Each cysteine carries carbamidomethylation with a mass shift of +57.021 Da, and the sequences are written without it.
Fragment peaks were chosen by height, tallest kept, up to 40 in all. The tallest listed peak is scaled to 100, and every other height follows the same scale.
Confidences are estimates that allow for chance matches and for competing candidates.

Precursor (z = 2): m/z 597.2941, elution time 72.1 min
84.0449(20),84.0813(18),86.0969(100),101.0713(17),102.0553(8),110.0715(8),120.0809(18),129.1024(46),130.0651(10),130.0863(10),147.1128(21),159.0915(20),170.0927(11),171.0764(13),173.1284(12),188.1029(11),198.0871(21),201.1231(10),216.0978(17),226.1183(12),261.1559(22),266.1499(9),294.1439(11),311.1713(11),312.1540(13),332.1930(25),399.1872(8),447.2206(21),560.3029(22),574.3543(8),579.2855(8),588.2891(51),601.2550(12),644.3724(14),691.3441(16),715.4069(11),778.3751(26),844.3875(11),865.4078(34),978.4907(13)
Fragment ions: 147.1128 (y1 +K), 261.1559 (y2 +N), 332.1930 (y3 +A), 447.2206 (y4 +D), 560.3029 (y5 +L), 691.3441 (y6 +M), 778.3751 (y7 +S), 865.4078 (y8 +S), 978.4907 (y9 +L), 216.0978 (b2 +QS), 129.1024 (y1-H2O), 130.0863 (y1-NH3), 198.0871 (b2-H2O), 311.1713 (b3-H2O), 312.1540 (b3-NH3), 399.1872 (b4-NH3), 844.3875 (b8-H2O), 101.0713 (a1), 188.1029 (a2), 588.2891 (p-H2O 2+), 173.1284 (SL-CO internal), 201.1231 (SL internal), 84.0449 (Imm-Q-NH3), 84.0813 (Imm-K-NH3), 86.0969 (Imm-L/I)
What it could be:
1. QSLSSMLDANK [0.99]
Modifications: none
Chemical formula: C48H84N14O19S
Theoretical neutral mass: 1192.5758 Da
Precursor mass error: -1.8 ppm
Intensity explained: 77%
Order not shown by the fragments: Q1-S2

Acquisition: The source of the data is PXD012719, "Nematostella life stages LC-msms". organism=Nematostella vectensis. enzyme=trypsin. MS2 spectra: HCD, acquired on Q Exactive.